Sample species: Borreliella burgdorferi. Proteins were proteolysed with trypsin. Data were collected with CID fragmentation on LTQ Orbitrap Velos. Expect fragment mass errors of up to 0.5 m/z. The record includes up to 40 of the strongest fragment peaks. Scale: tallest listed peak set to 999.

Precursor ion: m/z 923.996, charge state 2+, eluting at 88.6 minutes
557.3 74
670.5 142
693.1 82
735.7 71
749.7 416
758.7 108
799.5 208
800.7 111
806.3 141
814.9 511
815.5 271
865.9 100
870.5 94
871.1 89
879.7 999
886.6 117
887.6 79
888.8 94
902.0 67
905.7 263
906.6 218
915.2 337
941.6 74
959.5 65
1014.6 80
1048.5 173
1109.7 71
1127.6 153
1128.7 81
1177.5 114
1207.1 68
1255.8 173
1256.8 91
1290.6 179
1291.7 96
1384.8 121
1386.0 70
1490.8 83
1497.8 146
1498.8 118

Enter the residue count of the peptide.
Number of residues: 16.

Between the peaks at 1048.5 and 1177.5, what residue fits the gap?
They sit 129.0 apart, and that matches glutamate (E) (residue mass 129.0).

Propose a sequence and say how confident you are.
KIDSILESKIQEIMEA
How sure: 99%

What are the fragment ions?
y9 1048.5
y10 1177.5
y11 1290.6
y13 1490.8
b5 557.3
b6 670.5
b7 799.5
b8 886.6
b9 1014.6
b10 1127.6
b11 1255.8
b12 1384.8
b12++ 693.1
b13 1497.8
b13++ 749.7
b14++ 814.9
b15++ 879.7
b10-H2O 1109.7
parent-H2O++ 915.2
b7 M+1 800.7
b8 M+1 887.6
b10 M+1 1128.7
b11 M+1 1256.8
y11 M+1 1291.7
b12 M+1 1386.0
b13 M+1 1498.8

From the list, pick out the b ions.
b5, b6, b7, b8, b9, b10, b11, b12, b13, b14 and b15.